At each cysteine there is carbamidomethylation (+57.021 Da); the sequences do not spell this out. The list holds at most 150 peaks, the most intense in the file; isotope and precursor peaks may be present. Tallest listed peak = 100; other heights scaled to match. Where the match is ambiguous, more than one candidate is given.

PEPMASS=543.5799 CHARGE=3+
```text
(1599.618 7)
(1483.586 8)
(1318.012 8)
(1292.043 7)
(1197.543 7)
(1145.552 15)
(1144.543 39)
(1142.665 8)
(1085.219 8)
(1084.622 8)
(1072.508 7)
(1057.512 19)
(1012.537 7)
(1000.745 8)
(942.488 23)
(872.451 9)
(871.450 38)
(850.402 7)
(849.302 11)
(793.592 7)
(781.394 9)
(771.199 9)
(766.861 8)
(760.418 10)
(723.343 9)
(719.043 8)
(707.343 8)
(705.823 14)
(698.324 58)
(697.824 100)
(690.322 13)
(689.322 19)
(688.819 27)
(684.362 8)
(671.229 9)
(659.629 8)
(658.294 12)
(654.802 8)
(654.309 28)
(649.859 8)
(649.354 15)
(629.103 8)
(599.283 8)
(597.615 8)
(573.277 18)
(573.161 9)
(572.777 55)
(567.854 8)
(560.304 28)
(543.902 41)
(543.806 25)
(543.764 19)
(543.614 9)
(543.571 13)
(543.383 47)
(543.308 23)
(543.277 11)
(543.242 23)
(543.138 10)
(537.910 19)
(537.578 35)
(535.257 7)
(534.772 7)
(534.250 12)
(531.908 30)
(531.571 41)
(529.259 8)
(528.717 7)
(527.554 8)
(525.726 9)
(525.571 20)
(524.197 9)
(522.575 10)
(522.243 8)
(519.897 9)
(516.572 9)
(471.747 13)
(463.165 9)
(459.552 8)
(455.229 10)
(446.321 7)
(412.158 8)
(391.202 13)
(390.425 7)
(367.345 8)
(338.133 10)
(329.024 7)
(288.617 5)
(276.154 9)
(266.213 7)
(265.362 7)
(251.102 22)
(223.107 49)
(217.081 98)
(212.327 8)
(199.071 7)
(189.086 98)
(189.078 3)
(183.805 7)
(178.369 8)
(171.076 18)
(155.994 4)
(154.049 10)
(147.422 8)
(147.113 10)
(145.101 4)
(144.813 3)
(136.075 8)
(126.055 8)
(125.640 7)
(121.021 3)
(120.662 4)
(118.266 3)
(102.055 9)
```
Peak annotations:
697.82 → y13-18^2
217.08 → b2
189.09 → a2
698.32 → y13-18^2+i
572.78 → y11-18^2
223.11 → internal SY-28
1144.54 → y11-18
871.45 → y8-18
537.58 → p-18^3
560.30 → y5
654.31 → y12-18^2
942.49 → y9-18
251.10 → internal SY
537.91 → p-18^3+i
1057.51 → y10-18
573.28 → y11-18^2+i
1145.55 → y11-18+i
471.75 → y9-18^2
338.13 → internal SYS
760.42 → y7
147.11 → y1
276.15 → y2
872.45 → y8-18+i
102.06 → imm. E
654.80 → y12-17^2
529.26 → y10-18^2
136.08 → imm. Y
199.07 → b2-18
Putative peptide: SESYSDAETVNGIEK
Chance of being right: 0.90
Other candidates: -
PTMs: none | Chemical formula: C67H105N17O30 | Intensity explained: 47% | Bonds covered: 5 of 14 | Stretches of unproven order: S1-E2, S3-E8, T9-V10, N11-I13

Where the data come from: Precursor fragmentation: HCD. No biological sample was used; the peptides were synthesised.